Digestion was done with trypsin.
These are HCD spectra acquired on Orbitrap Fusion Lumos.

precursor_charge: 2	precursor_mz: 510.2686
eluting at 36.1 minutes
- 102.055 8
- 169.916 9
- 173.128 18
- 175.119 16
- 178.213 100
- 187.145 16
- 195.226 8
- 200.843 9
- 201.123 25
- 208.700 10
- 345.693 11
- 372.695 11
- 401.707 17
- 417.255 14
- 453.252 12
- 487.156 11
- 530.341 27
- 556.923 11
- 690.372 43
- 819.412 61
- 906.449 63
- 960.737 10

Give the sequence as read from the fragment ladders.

The precursor is at m/z 510.2686, its charge is 2+, and its neutral mass is 1018.523 Da.

y ions: C-terminus first, starting mass water plus a proton (19.018):
y1 175.119: +156.101 = R
y ion 417.255: +242.136 = a gap (could be E + L/I, or K + N, in either order)
y ion 530.341: +113.086 = L/I
y ion 690.372: +160.031 = C(+57.02)
y ion 819.412: +129.040 = E
y ion 906.449: +87.037 = S
The gap from the last y ion to the whole peptide (MH+) is 113.08, which corresponds to L/I

That gives LSEC[+57.0215]L(242.136 Da)R; these steps do not settle the rest. L = Leu or Ile.

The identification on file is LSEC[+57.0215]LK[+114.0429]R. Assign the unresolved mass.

K[+114.0429] accounts for the 242.136 gap (calc. 242.138).
Calculated mass 1018.523 Da; observed 1018.523 Da.

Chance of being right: 0.99
Explained peaks:
mz,ion
175.119,y1
417.255,y2
530.341,y3
690.372,y4
345.693,y4^2+
819.412,y5
906.449,y6
201.123,b2
173.128,a2
102.055,E immonium